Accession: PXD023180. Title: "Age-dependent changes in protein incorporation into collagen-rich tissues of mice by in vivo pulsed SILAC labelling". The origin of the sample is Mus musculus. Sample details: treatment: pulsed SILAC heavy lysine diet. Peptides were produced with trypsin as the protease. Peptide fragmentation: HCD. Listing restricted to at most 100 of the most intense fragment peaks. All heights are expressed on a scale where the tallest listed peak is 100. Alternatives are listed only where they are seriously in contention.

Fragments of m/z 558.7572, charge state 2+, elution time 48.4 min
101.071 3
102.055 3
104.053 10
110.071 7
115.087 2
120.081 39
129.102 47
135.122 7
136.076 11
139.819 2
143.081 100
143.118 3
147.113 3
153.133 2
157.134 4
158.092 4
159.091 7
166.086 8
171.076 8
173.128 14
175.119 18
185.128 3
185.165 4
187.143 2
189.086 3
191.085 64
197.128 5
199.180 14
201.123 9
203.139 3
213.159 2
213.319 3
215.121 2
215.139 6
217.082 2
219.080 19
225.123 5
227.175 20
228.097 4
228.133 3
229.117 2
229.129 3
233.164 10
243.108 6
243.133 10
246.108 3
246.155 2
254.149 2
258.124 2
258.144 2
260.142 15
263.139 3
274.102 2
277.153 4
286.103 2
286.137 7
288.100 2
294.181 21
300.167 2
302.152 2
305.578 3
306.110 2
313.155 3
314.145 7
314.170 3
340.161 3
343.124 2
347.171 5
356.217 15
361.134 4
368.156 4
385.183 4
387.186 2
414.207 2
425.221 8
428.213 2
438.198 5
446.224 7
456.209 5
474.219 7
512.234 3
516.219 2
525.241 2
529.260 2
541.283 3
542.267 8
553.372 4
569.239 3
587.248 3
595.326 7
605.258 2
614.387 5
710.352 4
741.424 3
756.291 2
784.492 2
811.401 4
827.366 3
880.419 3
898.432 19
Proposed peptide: SMSTDGLMKF (prob. 0.99)
Modified residues: none
Elemental formula: C47H77N11O16S2
Explained intensity: 31%
Bonds covered: 7 of 9
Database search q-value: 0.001
Protein: Citrate synthase, mitochondrial (Cs, Q9CZU6)
Position in protein: 451-460
Taxon: Mus musculus
Precursor neutral mass: 1115.500 Da
Order not fixed by the main ion series: S1-M2, G6-L7
Peak assignments: 166.086 is y1 | 294.181 is y2 | 425.221 is y3 | 595.326 is y5 | 710.352 is y6 | 811.401 is y7 | 898.432 is y8 | 219.080 is b2 | 306.110 is b3 | 277.153 is y2-NH3 | 880.419 is y8-H2O | 288.100 is b3-H2O | 191.085 is a2 | 274.102 is int. TDG | 286.137 is int. DGL | 302.152 is int. GLM | 361.134 is int. STDG | 387.186 is int. TDGL | 104.053 is imm M | 120.081 is imm F